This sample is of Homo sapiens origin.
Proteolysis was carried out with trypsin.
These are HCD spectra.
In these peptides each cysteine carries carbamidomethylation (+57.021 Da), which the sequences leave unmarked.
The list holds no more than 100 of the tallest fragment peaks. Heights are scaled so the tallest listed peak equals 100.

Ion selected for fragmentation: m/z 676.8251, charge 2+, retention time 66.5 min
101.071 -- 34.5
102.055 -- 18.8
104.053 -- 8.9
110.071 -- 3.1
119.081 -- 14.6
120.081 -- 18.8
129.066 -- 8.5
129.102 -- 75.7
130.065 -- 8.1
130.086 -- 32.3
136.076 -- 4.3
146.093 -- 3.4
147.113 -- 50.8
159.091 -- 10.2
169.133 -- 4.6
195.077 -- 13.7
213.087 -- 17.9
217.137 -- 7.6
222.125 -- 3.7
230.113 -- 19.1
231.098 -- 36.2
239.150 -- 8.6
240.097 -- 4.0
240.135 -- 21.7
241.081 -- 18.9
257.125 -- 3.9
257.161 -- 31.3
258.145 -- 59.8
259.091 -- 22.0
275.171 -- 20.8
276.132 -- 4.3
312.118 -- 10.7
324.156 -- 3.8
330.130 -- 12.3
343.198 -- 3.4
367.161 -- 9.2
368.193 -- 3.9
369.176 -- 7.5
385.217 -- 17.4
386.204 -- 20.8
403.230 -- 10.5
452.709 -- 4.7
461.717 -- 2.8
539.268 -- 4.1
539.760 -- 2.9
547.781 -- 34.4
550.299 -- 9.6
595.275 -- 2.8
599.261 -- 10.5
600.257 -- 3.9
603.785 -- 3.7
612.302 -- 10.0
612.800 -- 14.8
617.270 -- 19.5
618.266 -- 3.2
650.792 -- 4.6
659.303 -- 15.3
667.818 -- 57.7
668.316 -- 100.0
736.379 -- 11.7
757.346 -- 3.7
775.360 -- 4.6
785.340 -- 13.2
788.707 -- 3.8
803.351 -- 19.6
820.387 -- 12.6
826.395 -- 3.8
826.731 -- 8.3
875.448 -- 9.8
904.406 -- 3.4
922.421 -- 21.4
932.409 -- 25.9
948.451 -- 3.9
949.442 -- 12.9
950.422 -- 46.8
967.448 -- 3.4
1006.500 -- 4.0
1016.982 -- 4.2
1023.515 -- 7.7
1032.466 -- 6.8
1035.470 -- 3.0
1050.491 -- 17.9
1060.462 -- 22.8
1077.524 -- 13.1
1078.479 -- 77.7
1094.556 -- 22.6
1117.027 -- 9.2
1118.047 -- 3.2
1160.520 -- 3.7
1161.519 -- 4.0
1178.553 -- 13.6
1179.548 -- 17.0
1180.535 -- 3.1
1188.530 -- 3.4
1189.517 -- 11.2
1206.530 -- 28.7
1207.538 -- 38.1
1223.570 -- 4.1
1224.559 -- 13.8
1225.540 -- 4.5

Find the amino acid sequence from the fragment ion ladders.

With m/z 676.8251 and charge 2+, the precursor has a neutral mass of 1351.636 Da.

y ions: C-terminus first, starting mass water plus a proton (19.018):
y1 147.113: +128.095 = K
y2 275.171: +128.058 = Q
y3 403.230: +128.059 = Q
y4 550.299: +147.069 = F
y5 736.379: +186.080 = W
y7 1023.515: +287.136 = a gap that could be M + R, or T + W
y8 1094.556: +71.041 = A
Spacing between the final y ion and MH+: 258.09 = possibly E + E

From a start of one proton (1.007), the b ions read from the N-terminal end:
b2 259.091: +258.084 = possibly E + E
b3 330.130: +71.039 = A
b5 617.270: +287.140 = a gap that could be M + R, or T + W
b6 803.351: +186.081 = W
b7 950.422: +147.071 = F
b8 1078.479: +128.057 = Q
b9 1206.530: +128.051 = Q
MH+ - H2O - last b ion: 128.10 = K

The steps fix {258.084}A{287.140}WFQQK, where a mass stands for residues that they leave open.

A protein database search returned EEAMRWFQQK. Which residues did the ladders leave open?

EE accounts for the 258.084 gap (calc. 258.085).
MR accounts for the 287.140 gap (calc. 287.142).
Calculated mass 1351.634 Da; observed 1351.636 Da.

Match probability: 99%
Peak annotations:
imm Q	101.071
a1	102.055
imm M	104.053
imm F	120.081
y1-H2O	129.102
y1-NH3	130.086
y1	147.113
imm W	159.091
a2	231.098
b2-H2O	241.081
int. QQ	257.125
y2-H2O	257.161
y2-NH3	258.145
b2	259.091
y2	275.171
int. FQ	276.132
b3-H2O	312.118
b3	330.130
y3-H2O	385.217
y3-NH3	386.204
y3	403.230
y8-NH3(2+)	539.268
y8(2+)	547.781
y4	550.299
b5-H2O	599.261
y9-NH3(2+)	603.785
y9(2+)	612.302
y9(2+) iso1	612.800
b5	617.270
precursor-H2O(2+)	667.818
precursor-NH3(2+)	668.316
y5	736.379
a6	775.360
b6-H2O	785.340
b6	803.351
y6-NH3	875.448
a7	922.421
b7-H2O	932.409
b7	950.422
y7-NH3	1006.500
y7	1023.515
b8-H2O	1060.462
y8-NH3	1077.524
b8	1078.479
y8	1094.556
b9-H2O	1188.530
b9-NH3	1189.517
b9	1206.530
b9 iso1	1207.538